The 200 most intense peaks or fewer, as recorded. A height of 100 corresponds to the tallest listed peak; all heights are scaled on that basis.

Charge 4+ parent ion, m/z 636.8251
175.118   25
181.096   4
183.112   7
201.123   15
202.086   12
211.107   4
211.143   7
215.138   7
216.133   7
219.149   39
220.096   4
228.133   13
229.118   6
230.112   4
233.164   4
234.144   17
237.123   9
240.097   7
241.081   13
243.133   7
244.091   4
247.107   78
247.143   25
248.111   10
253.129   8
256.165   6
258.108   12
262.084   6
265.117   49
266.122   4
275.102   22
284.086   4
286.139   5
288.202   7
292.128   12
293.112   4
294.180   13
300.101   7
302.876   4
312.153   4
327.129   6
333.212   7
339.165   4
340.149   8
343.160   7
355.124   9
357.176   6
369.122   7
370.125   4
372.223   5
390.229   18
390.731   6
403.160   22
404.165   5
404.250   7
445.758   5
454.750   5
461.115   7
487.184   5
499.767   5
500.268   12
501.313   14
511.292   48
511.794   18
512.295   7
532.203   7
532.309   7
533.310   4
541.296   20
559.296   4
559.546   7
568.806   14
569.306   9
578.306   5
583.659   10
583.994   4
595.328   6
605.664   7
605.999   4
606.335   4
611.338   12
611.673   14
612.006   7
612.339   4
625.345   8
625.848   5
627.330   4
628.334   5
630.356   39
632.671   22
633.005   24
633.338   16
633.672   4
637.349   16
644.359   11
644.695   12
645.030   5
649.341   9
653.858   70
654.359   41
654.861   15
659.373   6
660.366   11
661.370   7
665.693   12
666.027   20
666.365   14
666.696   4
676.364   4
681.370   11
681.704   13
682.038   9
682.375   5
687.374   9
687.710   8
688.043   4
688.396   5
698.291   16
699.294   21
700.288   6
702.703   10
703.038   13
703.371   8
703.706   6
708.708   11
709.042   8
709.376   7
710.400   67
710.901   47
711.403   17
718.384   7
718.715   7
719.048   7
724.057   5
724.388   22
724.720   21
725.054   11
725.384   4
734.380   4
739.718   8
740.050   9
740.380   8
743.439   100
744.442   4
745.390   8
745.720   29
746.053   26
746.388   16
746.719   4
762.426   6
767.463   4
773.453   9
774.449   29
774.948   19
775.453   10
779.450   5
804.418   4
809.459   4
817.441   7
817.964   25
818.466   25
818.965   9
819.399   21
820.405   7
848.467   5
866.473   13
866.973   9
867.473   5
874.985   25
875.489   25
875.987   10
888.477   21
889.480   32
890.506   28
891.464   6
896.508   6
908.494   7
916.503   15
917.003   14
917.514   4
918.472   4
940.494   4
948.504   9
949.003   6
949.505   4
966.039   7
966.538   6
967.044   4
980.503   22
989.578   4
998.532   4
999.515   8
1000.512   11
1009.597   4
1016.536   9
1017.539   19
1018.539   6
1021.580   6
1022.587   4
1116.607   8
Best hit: EYQEVM[Oxidation]NSKLGLDIEIATYRR (confidence 0.98)
Theoretical neutral mass: 2543.2690 Da
Precursor error: +0.9 ppm
Share of listed intensity explained: 41%
Bond coverage: 16 of 20
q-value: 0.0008
Observed mass: 2543.271 Da
Stretches of unproven order: E1-Y2, I16-A17, T18-R20
Ions assigned: 175.118 y1, 265.117 a2, 266.122 a2 isotope, 275.102 b2-H2O, 286.139 GLD internal, 293.112 b2, 339.165 QEV-H2O internal, 357.176 QEV internal, 390.229 y6++, 390.731 y6++ isotope, 403.160 b3-H2O, 404.165 b3-H2O isotope, 454.750 y7++, 511.292 y8++, 511.794 y8++ isotope, 512.295 y8++ 2nd isotope, 532.203 b4-H2O, 568.806 y9++, 569.306 y9++ isotope, 578.306 y4-NH3, 583.659 y15+++, 583.994 y15+++ isotope, 595.328 y4, 625.345 y10++, 625.848 y10++ isotope, 632.671 y16+++, 633.005 y16+++ isotope, 633.338 y16+++ 2nd isotope, 633.672 y16+++ 3rd isotope, 649.341 y5-NH3, 653.858 y11++, 654.359 y11++ isotope, 654.861 y11++ 2nd isotope, 665.693 y17+++, 666.027 y17+++ isotope, 666.365 y17+++ 2nd isotope, 666.696 y17+++ 3rd isotope, 708.708 y18+++, 709.042 y18+++ isotope, 709.376 y18+++ 2nd isotope, 710.400 y12++, 710.901 y12++ isotope, 711.403 y12++ 2nd isotope, 762.426 y6-NH3, 774.449 y13++, 774.948 y13++ isotope, 775.453 y13++ 2nd isotope, 779.450 y6, 817.964 y14++, 818.466 y14++ isotope, 818.965 y14++ 2nd isotope, 866.473 y15-NH3++, 866.973 y15-NH3++ isotope, 867.473 y15-NH3++ 2nd isotope, 874.985 y15++, 875.489 y15++ isotope, 875.987 y15++ 2nd isotope, 891.464 y7-NH3, 908.494 y7, 916.503 y16-CH4SO++, 917.003 y16-CH4SO++ isotope, 948.504 y16++, 949.003 y16++ isotope, 949.505 y16++ 2nd isotope, 1021.580 y8, 1022.587 y8 isotope

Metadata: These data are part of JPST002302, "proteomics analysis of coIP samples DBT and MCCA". The sample was taken from Mus musculus. The sample: treatment: anti-MCCA antibody pull-down. The proteins underwent trypsin digestion. The spectra come from Q Exactive, and fragmentation was by HCD.